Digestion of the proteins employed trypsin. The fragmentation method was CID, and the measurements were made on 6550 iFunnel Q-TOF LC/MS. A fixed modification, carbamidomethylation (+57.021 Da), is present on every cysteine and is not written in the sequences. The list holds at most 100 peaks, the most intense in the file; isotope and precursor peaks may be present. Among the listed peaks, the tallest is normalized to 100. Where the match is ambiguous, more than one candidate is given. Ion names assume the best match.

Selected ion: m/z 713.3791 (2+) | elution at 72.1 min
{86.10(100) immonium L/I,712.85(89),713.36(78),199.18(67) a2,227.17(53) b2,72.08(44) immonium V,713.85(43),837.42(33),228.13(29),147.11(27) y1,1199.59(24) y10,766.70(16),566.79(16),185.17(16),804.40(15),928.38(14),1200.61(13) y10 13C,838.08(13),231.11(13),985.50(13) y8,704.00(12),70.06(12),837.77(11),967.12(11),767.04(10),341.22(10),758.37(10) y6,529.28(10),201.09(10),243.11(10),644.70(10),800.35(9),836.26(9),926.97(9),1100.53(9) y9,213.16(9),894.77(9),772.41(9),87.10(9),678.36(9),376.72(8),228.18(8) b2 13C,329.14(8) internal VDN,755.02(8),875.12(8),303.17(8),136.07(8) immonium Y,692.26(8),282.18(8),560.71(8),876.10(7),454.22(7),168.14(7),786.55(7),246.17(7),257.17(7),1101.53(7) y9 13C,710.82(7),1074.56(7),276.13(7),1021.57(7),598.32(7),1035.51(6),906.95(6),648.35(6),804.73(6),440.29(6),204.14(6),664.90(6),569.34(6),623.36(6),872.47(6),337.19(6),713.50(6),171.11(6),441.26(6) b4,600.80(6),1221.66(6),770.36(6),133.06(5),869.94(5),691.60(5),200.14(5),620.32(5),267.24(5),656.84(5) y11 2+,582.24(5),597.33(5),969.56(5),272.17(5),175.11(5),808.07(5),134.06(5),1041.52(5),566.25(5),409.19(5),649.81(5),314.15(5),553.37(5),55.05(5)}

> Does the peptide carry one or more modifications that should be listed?
Negative.

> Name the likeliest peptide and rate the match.
LIVDNISYDFVK (90%)

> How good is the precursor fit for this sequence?
m/z calculated: 713.3848. Resulting error: -8.0 ppm.